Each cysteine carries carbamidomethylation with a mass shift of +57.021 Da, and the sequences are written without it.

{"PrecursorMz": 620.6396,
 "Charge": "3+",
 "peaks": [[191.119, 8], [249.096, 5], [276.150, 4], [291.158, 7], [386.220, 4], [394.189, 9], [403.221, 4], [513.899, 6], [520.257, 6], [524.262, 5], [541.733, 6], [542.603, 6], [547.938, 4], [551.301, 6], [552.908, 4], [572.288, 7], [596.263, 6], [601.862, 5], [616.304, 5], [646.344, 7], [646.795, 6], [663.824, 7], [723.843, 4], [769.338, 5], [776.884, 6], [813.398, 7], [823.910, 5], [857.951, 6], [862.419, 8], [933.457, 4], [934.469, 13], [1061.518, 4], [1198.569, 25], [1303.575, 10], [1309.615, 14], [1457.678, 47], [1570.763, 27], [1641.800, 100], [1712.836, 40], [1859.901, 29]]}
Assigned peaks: a2 = 191.119 | y15^3+ = 547.938 | y6 = 646.344 | y12^2+ = 663.824 | y14-H2O^2+ = 776.884 | y8 = 862.419 | y9 = 933.457 | y10 = 1061.518 | y11 = 1198.569 | y12-NH3 = 1309.615 | b13 = 1457.678 | y14 = 1570.763 | y15 = 1641.800 | y16 = 1712.836 | precursor = 1859.901
Likeliest peptide: FAALMQHQATDKDQAGK (confident)
Modified residues: none | Monoisotopic mass: 1858.8996 Da | Precursor error: -1.4 ppm | Cleavages seen: 10 of 16 | Protein match: Lariat debranching enzyme (Dbr1, Q923B1) | Residues: 231-247 | Species: Mus musculus

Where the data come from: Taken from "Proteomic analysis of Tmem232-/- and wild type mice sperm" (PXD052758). The sample derives from Mus musculus. Conditions of this sample: material: sperm from caudal epididymis; time: 8 weeks old; multiplexed genotypes: Tmem232 knockout and wild type. Proteins were proteolysed with trypsin. The mass spectrometer used for acquisition was timsTOF Pro. The software merged each recognised isotope cluster into one peak at charge 1.